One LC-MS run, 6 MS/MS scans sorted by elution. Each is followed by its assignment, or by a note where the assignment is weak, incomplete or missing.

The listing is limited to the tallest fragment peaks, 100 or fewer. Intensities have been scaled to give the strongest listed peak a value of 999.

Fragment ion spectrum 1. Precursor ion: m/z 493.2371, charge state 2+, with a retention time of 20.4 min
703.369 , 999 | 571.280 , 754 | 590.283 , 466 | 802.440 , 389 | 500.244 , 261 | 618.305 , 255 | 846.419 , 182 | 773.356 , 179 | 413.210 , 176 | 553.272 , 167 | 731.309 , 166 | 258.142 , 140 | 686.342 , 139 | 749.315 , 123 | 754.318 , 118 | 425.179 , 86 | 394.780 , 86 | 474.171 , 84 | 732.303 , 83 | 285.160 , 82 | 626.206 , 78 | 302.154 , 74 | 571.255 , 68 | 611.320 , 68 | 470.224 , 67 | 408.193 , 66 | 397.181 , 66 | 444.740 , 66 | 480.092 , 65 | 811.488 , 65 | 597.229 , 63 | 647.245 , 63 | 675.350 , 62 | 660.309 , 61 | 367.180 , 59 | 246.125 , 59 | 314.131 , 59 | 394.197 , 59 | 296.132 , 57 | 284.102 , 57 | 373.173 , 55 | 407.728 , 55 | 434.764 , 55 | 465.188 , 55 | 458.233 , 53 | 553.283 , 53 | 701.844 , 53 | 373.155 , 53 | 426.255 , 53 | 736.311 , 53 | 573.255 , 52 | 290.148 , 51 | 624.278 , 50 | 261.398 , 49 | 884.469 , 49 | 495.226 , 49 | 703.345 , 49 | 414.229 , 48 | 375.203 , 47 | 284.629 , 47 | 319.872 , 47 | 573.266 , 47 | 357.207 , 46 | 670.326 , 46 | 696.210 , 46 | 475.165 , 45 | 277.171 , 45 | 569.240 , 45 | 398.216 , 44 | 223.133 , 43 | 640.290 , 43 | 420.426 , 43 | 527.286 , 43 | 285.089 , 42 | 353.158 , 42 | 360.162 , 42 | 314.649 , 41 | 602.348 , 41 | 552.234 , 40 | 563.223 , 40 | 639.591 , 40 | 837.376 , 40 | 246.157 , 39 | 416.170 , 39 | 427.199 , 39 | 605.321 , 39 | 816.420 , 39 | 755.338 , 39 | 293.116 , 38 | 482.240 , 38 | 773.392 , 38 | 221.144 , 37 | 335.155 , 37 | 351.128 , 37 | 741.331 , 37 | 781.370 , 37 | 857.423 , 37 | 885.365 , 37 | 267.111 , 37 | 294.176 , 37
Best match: no reliable match
Precursor neutral mass: 984.460 Da

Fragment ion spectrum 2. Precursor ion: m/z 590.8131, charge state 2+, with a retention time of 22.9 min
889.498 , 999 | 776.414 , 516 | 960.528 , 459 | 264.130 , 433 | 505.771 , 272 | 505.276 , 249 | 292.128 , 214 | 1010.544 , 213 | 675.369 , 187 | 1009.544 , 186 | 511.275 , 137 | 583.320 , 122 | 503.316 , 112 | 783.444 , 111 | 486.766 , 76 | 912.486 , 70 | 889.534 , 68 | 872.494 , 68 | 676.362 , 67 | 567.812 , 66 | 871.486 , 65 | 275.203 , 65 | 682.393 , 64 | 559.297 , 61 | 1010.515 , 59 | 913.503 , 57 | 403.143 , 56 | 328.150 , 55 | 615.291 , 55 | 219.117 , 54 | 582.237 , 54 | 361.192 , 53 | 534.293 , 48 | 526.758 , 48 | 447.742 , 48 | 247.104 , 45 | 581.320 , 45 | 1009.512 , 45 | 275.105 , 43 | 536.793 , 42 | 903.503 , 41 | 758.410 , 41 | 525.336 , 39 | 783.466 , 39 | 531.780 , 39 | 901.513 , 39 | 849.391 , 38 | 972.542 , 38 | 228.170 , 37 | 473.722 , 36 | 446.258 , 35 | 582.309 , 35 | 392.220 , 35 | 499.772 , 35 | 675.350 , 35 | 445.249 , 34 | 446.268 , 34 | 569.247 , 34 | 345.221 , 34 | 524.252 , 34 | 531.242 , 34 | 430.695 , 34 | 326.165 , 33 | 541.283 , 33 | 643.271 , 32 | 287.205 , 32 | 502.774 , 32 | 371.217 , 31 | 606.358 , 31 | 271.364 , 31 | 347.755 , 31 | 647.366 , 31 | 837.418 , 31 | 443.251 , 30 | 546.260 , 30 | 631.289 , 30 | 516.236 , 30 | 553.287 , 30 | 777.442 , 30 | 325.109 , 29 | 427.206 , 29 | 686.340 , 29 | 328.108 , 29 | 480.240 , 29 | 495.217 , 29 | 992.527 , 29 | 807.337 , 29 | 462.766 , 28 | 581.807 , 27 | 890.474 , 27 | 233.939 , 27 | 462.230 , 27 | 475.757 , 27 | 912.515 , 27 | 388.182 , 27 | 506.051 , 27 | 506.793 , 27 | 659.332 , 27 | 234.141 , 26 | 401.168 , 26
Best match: unassigned
Precursor neutral mass: 1179.612 Da

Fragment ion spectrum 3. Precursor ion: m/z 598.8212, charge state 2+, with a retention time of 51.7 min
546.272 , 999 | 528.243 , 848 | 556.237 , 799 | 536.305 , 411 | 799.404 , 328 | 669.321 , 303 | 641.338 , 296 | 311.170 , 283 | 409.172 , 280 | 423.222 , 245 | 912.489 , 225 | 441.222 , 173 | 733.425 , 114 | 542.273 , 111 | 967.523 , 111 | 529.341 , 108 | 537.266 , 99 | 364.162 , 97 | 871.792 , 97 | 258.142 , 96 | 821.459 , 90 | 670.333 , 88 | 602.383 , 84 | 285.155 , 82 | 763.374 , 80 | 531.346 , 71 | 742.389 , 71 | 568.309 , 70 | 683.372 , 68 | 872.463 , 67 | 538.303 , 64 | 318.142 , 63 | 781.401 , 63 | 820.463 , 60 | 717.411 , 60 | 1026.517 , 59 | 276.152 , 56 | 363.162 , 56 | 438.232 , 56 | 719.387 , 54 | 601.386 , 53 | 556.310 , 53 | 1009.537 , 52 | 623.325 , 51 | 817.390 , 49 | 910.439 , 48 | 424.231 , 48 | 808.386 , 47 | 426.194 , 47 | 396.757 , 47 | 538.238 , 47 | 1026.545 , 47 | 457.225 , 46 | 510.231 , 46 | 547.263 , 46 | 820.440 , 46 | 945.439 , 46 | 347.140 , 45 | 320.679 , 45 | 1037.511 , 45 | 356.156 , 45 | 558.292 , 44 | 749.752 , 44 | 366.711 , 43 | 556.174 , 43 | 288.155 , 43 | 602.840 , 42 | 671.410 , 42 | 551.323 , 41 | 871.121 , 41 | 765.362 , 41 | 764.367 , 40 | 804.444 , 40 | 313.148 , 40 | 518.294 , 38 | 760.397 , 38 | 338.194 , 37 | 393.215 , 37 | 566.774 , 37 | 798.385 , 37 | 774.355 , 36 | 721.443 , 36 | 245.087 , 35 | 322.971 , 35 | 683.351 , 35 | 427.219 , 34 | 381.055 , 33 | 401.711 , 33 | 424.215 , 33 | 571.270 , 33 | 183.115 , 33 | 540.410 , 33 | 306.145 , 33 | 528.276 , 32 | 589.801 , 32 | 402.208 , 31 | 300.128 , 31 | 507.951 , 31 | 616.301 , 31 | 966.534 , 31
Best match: [Carbamidomethyl]-LNLGTVGFYR (0.40); alternatively something else (0.60)
Precursor neutral mass: 1195.628 Da
Annotation: {"b2": 285.155, "b4-NH3": 438.232, "b5-H2O": 538.303, "y4": 542.273, "b5": 556.310, "y5": 641.338, "y6": 742.389, "y7-H2O": 781.401, "y7": 799.404, "y8": 912.489, "y9": 1026.545}

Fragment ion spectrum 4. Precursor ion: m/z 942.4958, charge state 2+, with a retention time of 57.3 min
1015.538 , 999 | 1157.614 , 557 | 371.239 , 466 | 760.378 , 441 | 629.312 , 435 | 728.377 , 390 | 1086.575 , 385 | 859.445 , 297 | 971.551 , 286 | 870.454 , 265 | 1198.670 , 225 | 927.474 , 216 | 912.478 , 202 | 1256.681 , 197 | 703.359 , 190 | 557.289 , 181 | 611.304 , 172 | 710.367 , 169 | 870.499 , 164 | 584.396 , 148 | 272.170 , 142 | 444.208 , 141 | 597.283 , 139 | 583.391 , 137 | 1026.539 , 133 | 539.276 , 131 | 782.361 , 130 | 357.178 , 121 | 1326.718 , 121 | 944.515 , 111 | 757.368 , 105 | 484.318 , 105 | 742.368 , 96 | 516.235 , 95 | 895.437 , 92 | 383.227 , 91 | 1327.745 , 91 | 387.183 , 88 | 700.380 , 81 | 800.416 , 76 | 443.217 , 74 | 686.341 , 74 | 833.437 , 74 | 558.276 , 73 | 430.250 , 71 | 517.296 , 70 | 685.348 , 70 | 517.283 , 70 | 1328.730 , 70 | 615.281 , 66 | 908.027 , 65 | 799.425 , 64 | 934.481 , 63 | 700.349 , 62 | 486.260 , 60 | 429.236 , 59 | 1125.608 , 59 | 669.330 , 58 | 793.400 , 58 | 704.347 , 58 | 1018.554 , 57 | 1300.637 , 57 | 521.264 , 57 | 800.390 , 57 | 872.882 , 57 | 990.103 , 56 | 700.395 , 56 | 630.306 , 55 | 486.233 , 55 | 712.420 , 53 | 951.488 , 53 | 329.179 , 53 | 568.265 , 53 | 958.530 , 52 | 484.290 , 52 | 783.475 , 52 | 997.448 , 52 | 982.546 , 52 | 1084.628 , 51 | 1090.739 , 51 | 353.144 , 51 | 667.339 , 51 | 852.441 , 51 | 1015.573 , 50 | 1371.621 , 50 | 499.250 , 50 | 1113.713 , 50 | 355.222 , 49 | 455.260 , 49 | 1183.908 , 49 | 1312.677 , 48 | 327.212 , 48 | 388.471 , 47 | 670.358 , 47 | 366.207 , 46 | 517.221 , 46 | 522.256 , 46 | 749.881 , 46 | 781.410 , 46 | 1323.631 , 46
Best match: TVNELQNLTSAEVIVPR with an M+1 precursor (0.90)
Chemical formula: C81H139N23O28 | Calculated monoisotopic mass: 1882.0160 Da | Intensity explained: 27% | Precursor neutral mass: 1882.977 Da (M+1 peak)
Annotation: {"y2": 272.170, "NLT internal": 329.179, "NEL internal": 357.178, "y3": 371.239, "SAEV internal": 387.183, "b4": 444.208, "y4": 484.318, "b5-H2O": 539.276, "b5": 557.289, "y5": 583.391, "y5 iso1": 584.396, "b6-H2O": 667.339, "b6": 685.348, "b7-NH3": 782.361, "y7": 783.475, "y15-NH3^2": 833.437, "y8": 870.499, "b8-NH3": 895.437, "b8": 912.478, "y9": 971.551, "y10": 1084.628, "y11": 1198.670, "b12": 1300.637, "y12": 1326.718}

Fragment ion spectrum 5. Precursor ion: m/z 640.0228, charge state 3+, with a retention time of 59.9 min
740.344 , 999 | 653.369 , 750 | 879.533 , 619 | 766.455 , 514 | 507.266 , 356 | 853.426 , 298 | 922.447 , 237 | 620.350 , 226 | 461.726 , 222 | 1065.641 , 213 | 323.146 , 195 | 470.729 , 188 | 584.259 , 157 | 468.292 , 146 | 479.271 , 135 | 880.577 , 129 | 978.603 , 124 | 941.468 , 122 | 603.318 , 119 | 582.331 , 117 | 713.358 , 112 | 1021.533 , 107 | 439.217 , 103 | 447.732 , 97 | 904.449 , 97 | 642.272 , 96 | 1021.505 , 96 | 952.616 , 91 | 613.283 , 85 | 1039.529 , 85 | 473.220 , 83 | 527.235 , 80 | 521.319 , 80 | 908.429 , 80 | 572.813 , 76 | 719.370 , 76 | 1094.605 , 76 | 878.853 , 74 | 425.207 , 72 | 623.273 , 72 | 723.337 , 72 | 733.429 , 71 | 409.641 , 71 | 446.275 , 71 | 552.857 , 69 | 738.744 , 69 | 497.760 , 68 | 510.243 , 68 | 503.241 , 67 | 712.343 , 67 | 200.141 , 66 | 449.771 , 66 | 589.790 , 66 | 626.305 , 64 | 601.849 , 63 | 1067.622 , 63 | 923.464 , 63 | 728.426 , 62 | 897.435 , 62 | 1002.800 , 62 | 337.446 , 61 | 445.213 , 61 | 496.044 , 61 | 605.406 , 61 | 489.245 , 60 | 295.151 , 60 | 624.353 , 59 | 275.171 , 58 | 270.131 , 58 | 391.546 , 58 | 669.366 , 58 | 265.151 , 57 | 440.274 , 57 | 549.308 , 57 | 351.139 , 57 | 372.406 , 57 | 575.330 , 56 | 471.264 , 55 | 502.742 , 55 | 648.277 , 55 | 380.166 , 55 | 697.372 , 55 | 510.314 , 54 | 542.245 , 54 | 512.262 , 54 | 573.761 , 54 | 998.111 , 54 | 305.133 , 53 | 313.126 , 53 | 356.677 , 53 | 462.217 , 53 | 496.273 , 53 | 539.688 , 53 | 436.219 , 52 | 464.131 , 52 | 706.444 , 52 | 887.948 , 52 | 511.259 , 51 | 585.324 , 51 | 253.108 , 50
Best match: unknown
Precursor neutral mass: 1917.047 Da

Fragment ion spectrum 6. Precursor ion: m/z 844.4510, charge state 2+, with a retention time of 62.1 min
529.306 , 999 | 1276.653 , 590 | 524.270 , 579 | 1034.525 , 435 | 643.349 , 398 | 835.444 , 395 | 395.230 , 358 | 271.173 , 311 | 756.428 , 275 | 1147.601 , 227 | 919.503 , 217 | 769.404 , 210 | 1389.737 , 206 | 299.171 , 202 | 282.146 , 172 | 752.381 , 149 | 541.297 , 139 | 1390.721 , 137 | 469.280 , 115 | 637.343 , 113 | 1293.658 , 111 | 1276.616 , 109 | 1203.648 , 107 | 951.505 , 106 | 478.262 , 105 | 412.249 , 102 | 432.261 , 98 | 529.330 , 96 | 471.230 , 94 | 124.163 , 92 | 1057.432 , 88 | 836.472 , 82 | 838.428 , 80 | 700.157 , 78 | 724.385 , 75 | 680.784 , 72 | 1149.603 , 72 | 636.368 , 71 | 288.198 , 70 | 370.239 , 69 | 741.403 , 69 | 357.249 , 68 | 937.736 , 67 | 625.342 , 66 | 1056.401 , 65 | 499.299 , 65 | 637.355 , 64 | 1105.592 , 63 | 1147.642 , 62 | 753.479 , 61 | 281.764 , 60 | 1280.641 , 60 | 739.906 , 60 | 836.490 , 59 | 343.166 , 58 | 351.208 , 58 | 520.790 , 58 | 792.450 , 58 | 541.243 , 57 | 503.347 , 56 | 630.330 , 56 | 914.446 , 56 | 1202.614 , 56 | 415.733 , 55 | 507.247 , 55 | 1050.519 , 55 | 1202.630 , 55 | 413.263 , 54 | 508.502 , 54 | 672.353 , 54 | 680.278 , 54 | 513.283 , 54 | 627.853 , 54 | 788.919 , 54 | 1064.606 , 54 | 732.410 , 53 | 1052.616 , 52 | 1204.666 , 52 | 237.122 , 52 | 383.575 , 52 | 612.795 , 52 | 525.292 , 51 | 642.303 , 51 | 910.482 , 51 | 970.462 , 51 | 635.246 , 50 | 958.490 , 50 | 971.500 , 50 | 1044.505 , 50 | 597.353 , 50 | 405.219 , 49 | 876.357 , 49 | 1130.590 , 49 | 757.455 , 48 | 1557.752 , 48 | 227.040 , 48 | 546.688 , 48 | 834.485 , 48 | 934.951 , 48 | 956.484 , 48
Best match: no reliable match
Precursor neutral mass: 1686.887 Da

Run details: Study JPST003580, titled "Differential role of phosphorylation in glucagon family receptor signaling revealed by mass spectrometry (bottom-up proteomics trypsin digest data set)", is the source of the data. Sample source (organism): Homo sapiens. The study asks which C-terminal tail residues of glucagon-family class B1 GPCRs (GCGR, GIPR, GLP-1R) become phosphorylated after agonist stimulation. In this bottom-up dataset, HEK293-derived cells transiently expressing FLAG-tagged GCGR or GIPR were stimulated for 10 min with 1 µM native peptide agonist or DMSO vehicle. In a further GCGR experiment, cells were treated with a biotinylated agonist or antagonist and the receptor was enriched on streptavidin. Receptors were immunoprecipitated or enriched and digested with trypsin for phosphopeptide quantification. Recorded for this sample: strain: FreeStyle 293-F; material: cells; treatment: vehicle (DMSO); time: 10 min. Proteolytic enzyme: trypsin.